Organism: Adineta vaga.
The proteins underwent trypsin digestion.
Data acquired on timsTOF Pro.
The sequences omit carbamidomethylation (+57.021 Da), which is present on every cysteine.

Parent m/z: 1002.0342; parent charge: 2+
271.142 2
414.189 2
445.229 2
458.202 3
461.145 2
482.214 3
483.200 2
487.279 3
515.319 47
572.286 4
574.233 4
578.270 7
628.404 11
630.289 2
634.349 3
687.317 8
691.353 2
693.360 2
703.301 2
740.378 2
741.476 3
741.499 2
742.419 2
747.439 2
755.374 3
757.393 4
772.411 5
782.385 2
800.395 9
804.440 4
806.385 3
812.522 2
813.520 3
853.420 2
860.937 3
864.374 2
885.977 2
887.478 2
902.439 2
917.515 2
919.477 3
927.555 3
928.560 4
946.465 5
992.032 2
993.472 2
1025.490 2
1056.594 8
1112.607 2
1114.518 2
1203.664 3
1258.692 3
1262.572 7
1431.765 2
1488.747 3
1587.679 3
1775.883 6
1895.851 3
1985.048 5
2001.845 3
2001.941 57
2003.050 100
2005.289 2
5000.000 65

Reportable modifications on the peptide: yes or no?
No, there is none to report.

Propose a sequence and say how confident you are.
LLGCQDLFEDALLPAVTK (near certain)

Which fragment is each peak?
y5 (515.319), y6 (628.404), y7 (741.476), y8 (812.522), y9 (927.555), y10 (1056.594), y11 (1203.664), y13 (1431.765), b5 (572.286), b6 (687.317), b7 (800.395), b11 (1262.572), b13 (1488.747), b7-H2O (782.385), precursor (2003.050), internal GCQD (461.145), y9 M+1 (928.560)